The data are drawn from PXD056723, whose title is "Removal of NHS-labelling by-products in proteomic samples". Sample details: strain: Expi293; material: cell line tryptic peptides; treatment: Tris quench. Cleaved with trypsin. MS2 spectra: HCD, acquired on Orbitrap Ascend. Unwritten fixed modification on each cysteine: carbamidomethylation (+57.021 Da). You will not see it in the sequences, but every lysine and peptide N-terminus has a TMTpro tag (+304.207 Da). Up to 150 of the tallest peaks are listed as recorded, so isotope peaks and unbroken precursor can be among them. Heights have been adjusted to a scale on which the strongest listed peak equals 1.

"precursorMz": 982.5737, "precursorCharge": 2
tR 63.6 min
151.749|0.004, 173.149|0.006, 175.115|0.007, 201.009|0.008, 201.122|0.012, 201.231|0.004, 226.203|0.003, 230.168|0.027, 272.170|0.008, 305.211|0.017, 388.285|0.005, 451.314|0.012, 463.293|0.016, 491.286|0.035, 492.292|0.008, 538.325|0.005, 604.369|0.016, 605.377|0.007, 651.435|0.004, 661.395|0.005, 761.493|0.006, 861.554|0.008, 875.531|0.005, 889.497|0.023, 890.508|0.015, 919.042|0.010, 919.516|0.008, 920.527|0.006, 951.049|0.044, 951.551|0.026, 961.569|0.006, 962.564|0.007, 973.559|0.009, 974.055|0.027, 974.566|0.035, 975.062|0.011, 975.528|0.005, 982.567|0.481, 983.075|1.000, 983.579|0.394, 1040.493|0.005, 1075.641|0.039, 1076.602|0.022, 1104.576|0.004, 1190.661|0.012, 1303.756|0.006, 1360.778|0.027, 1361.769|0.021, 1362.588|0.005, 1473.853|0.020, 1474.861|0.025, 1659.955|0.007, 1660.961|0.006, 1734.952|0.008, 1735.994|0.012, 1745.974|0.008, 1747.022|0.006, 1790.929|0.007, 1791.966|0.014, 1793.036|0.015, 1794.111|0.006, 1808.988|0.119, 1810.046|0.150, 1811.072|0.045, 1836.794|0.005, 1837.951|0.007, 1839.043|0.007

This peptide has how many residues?
It contains 12 residues.

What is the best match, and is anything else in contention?
WIGLDLSNGKPR
Probability: 99%

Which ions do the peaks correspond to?
175.115 y1+, 272.170 y2+, 761.493 y4+, 875.531 y5+, 962.564 y6+, 1075.641 y7+, 538.325 y7++, 1190.661 y8+, 1303.756 y9+, 1360.778 y10+, 1473.853 y11+, 491.286 b1+, 604.369 b2+, 661.395 b3+, 889.497 b5+, 463.293 a1+, 973.559 p-H2O++, 974.055 p-NH3++, 982.567 p++, 305.211 whole tag, 492.292 b1+ isotope, 605.377 b2+ isotope, 890.508 b5+ isotope, 983.075 p++ isotope, 983.579 p++ 2nd isotope, 1474.861 y11+ isotope

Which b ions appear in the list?
b1, b2, b3 and b5.